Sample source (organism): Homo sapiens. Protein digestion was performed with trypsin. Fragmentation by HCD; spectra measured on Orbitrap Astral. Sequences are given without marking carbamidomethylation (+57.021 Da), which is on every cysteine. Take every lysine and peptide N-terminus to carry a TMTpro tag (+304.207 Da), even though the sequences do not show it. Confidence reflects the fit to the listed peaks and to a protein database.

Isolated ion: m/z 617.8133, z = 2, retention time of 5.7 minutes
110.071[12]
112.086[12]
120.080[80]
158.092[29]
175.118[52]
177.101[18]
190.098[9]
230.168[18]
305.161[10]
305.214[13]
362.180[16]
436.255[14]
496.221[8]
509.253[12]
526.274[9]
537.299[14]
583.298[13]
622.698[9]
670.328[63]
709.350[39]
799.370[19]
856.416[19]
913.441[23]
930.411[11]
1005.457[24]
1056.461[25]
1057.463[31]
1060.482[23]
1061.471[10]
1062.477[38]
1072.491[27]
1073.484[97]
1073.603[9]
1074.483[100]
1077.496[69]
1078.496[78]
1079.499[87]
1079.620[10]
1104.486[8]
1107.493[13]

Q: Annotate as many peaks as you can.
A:
ion	m/z
y1	175.118
y4	526.274
y5	583.298
y6	670.328
y7	799.370
b1	436.255
b4	709.350
b5	856.416
b6	913.441
y1-NH3	158.092
y2-NH3	305.161
y3-NH3	362.180
y4-NH3	509.253
a2	537.299
imm R-NH3	112.086
imm F	120.080
intact tag	305.214

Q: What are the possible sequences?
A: MESGFGFR
Match confidence: 99%